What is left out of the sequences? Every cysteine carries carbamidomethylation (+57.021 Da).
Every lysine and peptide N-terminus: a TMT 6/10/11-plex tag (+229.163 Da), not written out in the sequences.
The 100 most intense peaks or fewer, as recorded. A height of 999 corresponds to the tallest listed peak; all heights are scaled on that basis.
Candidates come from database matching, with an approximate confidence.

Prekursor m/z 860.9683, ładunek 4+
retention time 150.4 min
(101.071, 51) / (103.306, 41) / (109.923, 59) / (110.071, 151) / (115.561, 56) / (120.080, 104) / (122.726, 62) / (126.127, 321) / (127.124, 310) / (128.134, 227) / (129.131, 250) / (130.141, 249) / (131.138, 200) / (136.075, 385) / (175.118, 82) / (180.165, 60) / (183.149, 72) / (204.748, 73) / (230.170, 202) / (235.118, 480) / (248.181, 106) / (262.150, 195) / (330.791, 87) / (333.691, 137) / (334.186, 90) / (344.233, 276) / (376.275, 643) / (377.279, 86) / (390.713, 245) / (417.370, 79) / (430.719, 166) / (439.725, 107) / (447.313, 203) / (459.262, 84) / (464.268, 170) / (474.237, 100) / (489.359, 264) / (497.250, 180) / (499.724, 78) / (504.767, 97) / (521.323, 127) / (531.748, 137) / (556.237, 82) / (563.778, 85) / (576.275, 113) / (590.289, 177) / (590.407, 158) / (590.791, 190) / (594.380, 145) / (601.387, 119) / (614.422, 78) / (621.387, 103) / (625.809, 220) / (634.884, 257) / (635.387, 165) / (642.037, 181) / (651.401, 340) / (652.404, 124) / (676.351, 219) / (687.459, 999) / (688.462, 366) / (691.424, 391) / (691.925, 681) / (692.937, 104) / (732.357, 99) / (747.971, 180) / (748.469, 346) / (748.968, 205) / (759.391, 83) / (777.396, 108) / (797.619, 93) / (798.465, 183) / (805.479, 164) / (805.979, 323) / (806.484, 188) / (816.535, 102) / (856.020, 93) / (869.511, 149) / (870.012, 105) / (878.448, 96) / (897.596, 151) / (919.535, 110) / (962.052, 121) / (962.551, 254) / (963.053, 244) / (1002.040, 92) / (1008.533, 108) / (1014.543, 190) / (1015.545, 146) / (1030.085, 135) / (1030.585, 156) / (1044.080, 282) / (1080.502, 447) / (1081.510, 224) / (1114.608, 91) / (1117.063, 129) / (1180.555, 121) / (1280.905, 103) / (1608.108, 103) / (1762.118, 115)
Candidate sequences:
- FSPDTTSDVAAGMLIPHVYPNTPIPTLK - good
Mods: only the fixed ones
Precursor error: -0.8 ppm
Backbone bonds with an ion: 10 of 27
Species: Felis catus
Observed mass: 3439.844 Da
Order taken from the database: F1-S2, P3-D4, S7-D8, V9-T22, P23-I24
Peak assignments: 376.275 is y1 +K | 489.359 is y2 +L | 590.407 is y3 +T | 687.459 is y4 +P | 344.233 is y4++ | 897.596 is y6 +PI | 464.268 is b2 +FS | 676.351 is b4 +PD | 777.396 is b5 +T | 878.448 is b6 +T | 1080.502 is b8 +SD | 759.391 is b5-H2O | 334.186 is int PHV | 474.237 is int VYPN | 497.250 is int PHVY | 110.071 is immonium H | 120.080 is immonium F | 136.075 is immonium Y | 230.170 is tag ion | 126.127 is reporter | 127.124 is reporter | 128.134 is reporter | 129.131 is reporter | 130.141 is reporter | 131.138 is reporter | 377.279 is y1 M+1 | 688.462 is y4 M+1 | 1081.510 is b8 M+1

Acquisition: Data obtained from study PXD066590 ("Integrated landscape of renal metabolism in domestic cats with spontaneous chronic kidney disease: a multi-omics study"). Organism of origin: Felis catus. Sample conditions: material: kidney cortex. The protein sample was treated with trypsin for digestion. Instrument used: Orbitrap Fusion Lumos.